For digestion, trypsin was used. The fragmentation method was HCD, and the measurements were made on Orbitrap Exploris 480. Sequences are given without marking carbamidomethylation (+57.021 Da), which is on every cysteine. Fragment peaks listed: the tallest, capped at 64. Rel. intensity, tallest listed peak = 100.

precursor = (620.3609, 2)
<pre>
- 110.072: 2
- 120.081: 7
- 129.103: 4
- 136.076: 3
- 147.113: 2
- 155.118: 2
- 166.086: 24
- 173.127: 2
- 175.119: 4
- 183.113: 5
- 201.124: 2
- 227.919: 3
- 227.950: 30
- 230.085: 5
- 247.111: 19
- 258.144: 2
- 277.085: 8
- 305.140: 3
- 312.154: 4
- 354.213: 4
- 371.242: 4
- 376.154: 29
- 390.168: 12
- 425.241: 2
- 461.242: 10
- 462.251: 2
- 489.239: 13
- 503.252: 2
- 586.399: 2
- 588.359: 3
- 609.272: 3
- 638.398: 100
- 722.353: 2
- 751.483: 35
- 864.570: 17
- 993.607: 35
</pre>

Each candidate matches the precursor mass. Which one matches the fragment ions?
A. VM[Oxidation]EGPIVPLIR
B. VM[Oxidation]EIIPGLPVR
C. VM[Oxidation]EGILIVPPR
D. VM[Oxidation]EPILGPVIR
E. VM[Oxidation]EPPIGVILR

Final answer: B, VM[Oxidation]EIIPGLPVR. Matched b and y ions stand at 5 for A, 9 for B, 5 for C, 5 for D and 5 for E.

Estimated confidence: 99%
Ions assigned: 638.398 is y6, 993.607 is y9, 751.483 is y7, 376.154 is b3, 247.111 is b2, 864.570 is y8, 489.239 is b4, 390.168 is internal-M[Oxidation]EI, 461.242 is a4, 277.085 is internal-M[Oxidation]E, 183.113 is b2-CH4SO, 371.242 is y3, 354.213 is y3-NH3, 175.119 is y1, 312.154 is b3-CH4SO, 588.359 is parent-CH4SO²⁺, 425.241 is b4-CH4SO, 503.252 is internal-M[Oxidation]EII